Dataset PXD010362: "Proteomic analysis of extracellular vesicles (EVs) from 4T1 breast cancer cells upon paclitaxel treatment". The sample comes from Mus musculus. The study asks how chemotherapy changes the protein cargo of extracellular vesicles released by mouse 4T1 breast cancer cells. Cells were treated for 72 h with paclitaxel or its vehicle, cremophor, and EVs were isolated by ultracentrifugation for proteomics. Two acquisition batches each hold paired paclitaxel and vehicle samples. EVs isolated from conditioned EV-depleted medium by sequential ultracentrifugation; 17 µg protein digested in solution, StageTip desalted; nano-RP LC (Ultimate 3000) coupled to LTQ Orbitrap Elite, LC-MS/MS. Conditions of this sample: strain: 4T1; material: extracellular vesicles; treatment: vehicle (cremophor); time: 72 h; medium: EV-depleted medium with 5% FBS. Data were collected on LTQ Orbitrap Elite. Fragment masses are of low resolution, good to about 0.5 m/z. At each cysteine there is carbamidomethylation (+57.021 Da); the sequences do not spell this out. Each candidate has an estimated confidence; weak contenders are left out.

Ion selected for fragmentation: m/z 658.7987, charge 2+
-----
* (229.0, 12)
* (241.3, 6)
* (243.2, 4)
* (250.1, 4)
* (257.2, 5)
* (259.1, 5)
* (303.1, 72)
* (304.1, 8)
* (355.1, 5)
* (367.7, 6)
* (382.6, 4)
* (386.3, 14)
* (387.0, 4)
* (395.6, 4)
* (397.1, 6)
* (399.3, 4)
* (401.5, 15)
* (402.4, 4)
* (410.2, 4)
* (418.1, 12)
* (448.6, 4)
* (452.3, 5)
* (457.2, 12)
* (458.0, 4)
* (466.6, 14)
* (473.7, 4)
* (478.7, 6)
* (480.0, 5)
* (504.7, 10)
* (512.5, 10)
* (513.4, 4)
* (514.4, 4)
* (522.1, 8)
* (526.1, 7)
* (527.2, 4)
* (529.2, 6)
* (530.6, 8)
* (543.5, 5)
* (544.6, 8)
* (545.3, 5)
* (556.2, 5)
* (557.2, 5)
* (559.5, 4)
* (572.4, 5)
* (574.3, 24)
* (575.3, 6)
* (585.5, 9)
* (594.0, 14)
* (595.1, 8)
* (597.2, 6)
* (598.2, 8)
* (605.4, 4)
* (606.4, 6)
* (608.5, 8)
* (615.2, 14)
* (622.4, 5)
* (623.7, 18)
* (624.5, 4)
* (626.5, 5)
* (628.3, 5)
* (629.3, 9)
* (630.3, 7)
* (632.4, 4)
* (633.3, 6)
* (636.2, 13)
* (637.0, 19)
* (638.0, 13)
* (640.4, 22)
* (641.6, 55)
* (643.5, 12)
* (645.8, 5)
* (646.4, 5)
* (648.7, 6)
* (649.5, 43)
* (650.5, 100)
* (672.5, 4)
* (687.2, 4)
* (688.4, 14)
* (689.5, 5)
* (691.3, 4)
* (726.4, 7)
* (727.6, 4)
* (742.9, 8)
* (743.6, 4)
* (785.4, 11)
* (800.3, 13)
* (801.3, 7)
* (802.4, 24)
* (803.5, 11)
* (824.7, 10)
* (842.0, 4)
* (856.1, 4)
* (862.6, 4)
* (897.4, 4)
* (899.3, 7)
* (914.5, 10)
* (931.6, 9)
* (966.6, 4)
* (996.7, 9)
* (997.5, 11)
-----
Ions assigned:
303.1,y2
418.1,y3
574.3,y5
688.4,y6
802.4,y7
257.2,b2
629.3,b5
800.3,b7
899.3,b8
785.4,y7-NH3
229.0,a2
649.5,p-H2O^2+
575.3,y5 13C
689.5,y6 13C
801.3,b7 13C
803.5,y7 13C
Peptide: [-17.0265]-CIEENNGVDKR - 0.50; alternatively [-17.0265]-CLEENNGVDKR - 0.50
Measured neutral mass: 1315.583 Da